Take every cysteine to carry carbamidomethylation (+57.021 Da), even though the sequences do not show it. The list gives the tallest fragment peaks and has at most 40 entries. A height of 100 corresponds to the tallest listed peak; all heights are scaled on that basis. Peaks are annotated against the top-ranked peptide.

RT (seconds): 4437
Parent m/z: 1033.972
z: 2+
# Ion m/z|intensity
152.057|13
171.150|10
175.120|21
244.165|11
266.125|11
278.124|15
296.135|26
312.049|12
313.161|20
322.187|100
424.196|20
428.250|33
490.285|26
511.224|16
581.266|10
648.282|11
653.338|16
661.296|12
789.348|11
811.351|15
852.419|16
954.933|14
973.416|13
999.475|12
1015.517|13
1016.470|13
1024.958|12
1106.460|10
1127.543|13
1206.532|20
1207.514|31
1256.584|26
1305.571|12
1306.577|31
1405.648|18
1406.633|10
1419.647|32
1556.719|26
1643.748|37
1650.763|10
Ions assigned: 175.120 -> y1+, 322.187 -> y2+, 581.266 -> y5+, 852.419 -> y8+, 999.475 -> y9+, 1127.543 -> y10+, 1256.584 -> y11+, 1419.647 -> y12+, 1556.719 -> y13+, 1643.748 -> y14+, 954.933 -> y16++, 296.135 -> b3+, 424.196 -> b4+, 511.224 -> b5+, 648.282 -> b6+, 811.351 -> b7+, 278.124 -> b3-H2O+, 1024.958 -> precursor-H2O++, 266.125 -> internal HQ
Peptide: ASHQSHYEQFGTISGDFR
Conf.: very high, 99%
Chemical formula: C90H127N27O30
Explained intensity: 55%
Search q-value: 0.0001
Source protein: DUF3598 domain-containing protein (C05D2.8, O45136)
Residues: 255-272
Species: Caenorhabditis elegans
Measured neutral mass: 2065.929 Da
Order not shown by the fragments: A1-S2, G11-I13, S14-D16

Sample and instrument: Species listed for the study: Caenorhabditis elegans and Homo sapiens. Proteins were proteolysed with trypsin. Instrument = Q Exactive HF; fragmentation = HCD.